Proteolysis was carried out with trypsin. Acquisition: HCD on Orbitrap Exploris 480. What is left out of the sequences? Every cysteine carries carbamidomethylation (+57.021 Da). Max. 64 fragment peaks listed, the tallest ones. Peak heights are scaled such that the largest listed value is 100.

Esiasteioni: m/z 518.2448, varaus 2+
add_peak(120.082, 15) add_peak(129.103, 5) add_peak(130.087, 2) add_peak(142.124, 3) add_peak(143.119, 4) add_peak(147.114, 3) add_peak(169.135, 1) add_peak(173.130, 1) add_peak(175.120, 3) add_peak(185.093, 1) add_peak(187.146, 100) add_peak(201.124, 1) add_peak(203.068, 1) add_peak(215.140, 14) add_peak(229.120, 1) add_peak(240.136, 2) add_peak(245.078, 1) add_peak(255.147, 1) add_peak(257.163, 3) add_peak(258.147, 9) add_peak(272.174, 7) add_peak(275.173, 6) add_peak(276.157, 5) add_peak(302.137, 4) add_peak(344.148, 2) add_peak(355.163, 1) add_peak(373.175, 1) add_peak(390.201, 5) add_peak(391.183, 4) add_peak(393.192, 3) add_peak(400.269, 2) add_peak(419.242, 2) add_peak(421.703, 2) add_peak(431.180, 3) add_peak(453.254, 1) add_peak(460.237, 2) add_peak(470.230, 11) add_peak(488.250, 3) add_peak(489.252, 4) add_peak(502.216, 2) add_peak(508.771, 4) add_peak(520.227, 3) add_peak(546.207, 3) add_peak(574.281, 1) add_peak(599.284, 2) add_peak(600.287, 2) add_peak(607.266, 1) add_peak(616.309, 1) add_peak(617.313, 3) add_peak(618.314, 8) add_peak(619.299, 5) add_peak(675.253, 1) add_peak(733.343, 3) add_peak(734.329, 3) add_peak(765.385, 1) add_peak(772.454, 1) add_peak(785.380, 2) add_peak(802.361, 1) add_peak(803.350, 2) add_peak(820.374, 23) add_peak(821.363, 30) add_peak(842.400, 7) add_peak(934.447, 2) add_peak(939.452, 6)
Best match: TLSDVEDQ[+0.9840]K (uncertain, 60%)
Observed mass: 1034.475 Da
Annotation: y1-H2O = 129.103, y1-NH3 = 130.087, y1 = 147.114, int(LS-CO) = 173.130, a2 = 187.146, int(LS) = 201.124, int(SD) = 203.068, b2 = 215.140, int(VE) = 229.120, int(ED) = 245.078, y2-H2O = 258.147, y2 = 276.157, int(SDV) = 302.137, int(DVE) = 344.148, y3-H2O = 373.175, y3 = 391.183, int(SDVE) = 431.180, y4-H2O = 502.216, y4 = 520.227, y5 = 619.299, y6 = 734.329, y7-H2O = 803.350, y7 = 821.363, y8 = 934.447